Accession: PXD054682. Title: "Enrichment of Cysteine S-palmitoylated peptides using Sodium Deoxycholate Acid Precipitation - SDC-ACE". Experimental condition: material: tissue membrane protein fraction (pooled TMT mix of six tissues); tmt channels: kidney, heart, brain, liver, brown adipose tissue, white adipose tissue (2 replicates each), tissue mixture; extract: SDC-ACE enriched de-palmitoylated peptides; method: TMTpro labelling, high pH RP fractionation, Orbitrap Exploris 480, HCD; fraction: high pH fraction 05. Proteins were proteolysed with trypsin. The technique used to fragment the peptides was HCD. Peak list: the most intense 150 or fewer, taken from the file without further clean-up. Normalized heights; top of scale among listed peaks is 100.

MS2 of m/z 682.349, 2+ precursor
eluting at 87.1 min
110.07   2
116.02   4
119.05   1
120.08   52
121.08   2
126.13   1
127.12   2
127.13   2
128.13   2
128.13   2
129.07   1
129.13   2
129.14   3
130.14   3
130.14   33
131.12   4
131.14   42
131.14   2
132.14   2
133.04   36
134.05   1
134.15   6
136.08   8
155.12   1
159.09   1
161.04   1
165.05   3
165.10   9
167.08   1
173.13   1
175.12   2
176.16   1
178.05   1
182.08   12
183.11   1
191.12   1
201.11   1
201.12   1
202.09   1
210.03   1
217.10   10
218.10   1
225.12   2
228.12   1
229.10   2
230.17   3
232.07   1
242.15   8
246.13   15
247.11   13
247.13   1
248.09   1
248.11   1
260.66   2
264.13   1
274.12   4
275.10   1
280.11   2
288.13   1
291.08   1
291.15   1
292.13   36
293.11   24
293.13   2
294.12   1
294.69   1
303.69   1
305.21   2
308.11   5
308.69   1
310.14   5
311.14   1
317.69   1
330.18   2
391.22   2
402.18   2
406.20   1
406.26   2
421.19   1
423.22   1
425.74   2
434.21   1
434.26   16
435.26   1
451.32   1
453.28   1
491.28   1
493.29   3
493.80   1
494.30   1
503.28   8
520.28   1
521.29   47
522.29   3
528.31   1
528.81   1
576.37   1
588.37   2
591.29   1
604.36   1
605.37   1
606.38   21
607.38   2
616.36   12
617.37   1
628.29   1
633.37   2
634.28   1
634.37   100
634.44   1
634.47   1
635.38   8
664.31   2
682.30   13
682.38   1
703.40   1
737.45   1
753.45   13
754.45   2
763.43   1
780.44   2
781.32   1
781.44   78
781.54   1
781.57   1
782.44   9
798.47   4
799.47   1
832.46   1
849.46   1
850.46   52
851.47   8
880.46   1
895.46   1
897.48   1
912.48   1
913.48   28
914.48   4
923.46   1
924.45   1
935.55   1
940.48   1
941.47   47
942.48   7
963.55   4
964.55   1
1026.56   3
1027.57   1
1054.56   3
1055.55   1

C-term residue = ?
Tyrosine, written Y.

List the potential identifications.
1. [TMTpro]-ESIFC[Carbamidomethyl]IQY - almost certain

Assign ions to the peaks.
120.08 immonium F | 121.08 immonium F iso1 | 126.13 tag reporter | 127.12 tag reporter | 127.13 tag reporter | 128.13 tag reporter | 128.13 tag reporter | 129.13 tag reporter | 129.14 tag reporter | 130.14 tag reporter | 130.14 tag reporter | 131.14 tag reporter | 131.14 tag reporter | 132.14 tag reporter | 133.04 immonium C(cam) | 134.05 immonium C(cam) iso1 | 134.15 tag reporter | 136.08 immonium Y | 173.13 internal SI-28 | 182.08 y1 | 183.11 internal SI-18 | 201.12 internal SI | 242.15 internal IQ | 246.13 internal C[Carbamidomethyl]I-28 | 247.13 internal C[Carbamidomethyl]I-28 iso1 | 274.12 internal C[Carbamidomethyl]I | 280.11 internal FC[Carbamidomethyl]-28 | 292.13 y2-18 | 293.11 y2-17 | 293.13 y2-18 iso1 | 294.12 y2-17 iso1 | 305.21 intact tag | 308.11 internal FC[Carbamidomethyl] | 310.14 y2 | 311.14 y2 iso1 | 402.18 internal C[Carbamidomethyl]IQ | 406.20 y3-17 | 406.26 a1 | 421.19 internal IFC[Carbamidomethyl] | 423.22 y3 | 434.26 b1 | 435.26 b1 iso1 | 493.29 a2 | 494.30 a2 iso1 | 503.28 b2-18 | 521.29 b2 | 522.29 b2 iso1 | 606.38 a3 | 607.38 a3 iso1 | 616.36 b3-18 | 617.37 b3-18 iso1 | 634.37 b3 | 635.38 b3 iso1 | 753.45 a4 | 754.45 a4 iso1 | 763.43 b4-18 | 781.44 b4 | 782.44 b4 iso1 | 913.48 a5 | 914.48 a5 iso1 | 923.46 b5-18 | 941.47 b5 | 942.48 b5 iso1 | 1026.56 a6 | 1027.57 a6 iso1 | 1054.56 b6 | 1055.55 b6 iso1

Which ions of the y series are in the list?
y1, y2 and y3.